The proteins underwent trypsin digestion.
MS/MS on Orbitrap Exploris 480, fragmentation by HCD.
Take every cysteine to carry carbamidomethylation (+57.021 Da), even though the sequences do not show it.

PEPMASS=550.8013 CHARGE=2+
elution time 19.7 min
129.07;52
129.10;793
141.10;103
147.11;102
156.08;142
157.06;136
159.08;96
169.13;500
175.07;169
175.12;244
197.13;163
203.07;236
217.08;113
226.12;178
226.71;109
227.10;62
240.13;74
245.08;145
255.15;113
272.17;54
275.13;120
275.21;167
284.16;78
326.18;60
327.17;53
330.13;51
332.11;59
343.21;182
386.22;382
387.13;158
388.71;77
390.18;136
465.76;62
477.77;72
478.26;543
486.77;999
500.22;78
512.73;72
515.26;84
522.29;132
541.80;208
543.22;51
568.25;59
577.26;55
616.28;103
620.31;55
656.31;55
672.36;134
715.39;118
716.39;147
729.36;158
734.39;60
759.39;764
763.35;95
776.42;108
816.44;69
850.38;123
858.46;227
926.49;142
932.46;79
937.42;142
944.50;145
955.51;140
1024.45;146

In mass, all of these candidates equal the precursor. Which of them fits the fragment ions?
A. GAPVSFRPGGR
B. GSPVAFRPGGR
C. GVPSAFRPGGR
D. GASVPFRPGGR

A, that is, GAPVSFRPGGR.

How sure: 99%
Matched peaks: 486.77 = y(9)^2+; 759.39 = y(7)-NH3; 478.26 = y(9)-NH3^2+; 169.13 = int PV-CO; 386.22 = y(4); 175.12 = y(1); 858.46 = y(8)-NH3; 541.80 = precursor-H2O^2+; 226.12 = b(3); 197.13 = int PV; 926.49 = b(10); 955.51 = y(9)-NH3; 672.36 = y(6)-NH3; 522.29 = y(10)^2+; 715.39 = b(7); 776.42 = y(7); 284.16 = int PVS; 388.71 = y(7)^2+; 477.77 = y(9)-H2O^2+; 129.07 = b(2)
Apparently also in the isolation window: TKCPEILSDESSSDEDEKK [z=4] - 147.11 = y(1); 275.21 = y(2); 390.18 = b(3); 616.28 = b(5); 729.36 = b(6); 763.35 = y(6); 850.38 = y(7); 937.42 = y(8); 1024.45 = y(9)